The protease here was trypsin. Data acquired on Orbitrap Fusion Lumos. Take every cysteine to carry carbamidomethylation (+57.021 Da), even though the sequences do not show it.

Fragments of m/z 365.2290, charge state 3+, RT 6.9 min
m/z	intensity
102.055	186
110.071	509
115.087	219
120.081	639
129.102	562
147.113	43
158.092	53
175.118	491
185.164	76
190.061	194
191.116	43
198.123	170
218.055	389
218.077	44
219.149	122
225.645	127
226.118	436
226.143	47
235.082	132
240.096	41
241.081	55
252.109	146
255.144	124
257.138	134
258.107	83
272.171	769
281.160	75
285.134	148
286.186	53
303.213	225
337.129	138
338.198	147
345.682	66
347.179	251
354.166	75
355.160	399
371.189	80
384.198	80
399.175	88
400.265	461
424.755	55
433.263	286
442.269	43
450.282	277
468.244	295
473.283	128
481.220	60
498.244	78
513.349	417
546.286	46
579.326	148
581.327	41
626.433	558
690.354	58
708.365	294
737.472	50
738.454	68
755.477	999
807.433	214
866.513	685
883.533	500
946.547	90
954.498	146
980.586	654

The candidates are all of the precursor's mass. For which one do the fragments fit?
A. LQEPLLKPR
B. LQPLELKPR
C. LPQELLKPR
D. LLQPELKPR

C (LPQELLKPR). Matches among the b and y ions: 9 for A, 7 for B, 11 for C and 6 for D.

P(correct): 0.99
Fragment ions:
102.055 immonium E
158.092 y1-NH3+
175.118 y1+
198.123 PQ-CO internal
226.118 PQ internal
240.096 QE-H2O internal
255.144 y2-NH3+
258.107 QE internal
272.171 y2+
355.160 PQE internal
371.189 QEL internal
400.265 y3+
433.263 y7-H2O++
442.269 y7++
468.244 b4+
513.349 y4+
581.327 b5+
626.433 y5+
738.454 y6-NH3+
755.477 y6+
866.513 y7-NH3+
883.533 y7+
980.586 y8+